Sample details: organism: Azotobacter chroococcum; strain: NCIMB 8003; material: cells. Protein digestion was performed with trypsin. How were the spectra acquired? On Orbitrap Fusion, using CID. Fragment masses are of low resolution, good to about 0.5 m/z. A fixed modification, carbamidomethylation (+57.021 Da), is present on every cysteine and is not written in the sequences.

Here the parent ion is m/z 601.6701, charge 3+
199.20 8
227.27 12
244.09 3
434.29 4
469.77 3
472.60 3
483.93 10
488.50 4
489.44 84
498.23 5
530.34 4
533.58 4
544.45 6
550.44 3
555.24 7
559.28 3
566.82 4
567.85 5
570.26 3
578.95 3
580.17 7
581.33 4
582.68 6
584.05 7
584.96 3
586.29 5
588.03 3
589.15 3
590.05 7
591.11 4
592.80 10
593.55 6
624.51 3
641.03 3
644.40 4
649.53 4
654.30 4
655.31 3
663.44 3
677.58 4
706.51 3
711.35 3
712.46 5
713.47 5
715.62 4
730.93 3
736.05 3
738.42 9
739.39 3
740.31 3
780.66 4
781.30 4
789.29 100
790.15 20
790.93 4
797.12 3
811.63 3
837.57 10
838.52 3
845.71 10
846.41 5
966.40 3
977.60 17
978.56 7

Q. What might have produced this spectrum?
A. ILFVHEQVVDSFLEK (0.99)

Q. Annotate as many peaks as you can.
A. y6 = 738.42, y7 = 837.57, y12 2+ = 715.62, y13 2+ = 789.29, y14 2+ = 845.71, b2 = 227.27, b8 2+ = 483.93, a2 = 199.20, y7 isotope = 838.52

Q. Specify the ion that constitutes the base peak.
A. m/z 789.29 is labelled y13 2+, which refers to the last 13 residues (FVHEQVVDSFLEK), charge 2+.

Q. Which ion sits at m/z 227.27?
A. Peak m/z 227.27 -> b2: the first 2 residues (IL), charge 1+.

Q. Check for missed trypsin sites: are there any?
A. Zero.

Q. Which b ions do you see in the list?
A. b2 and b8.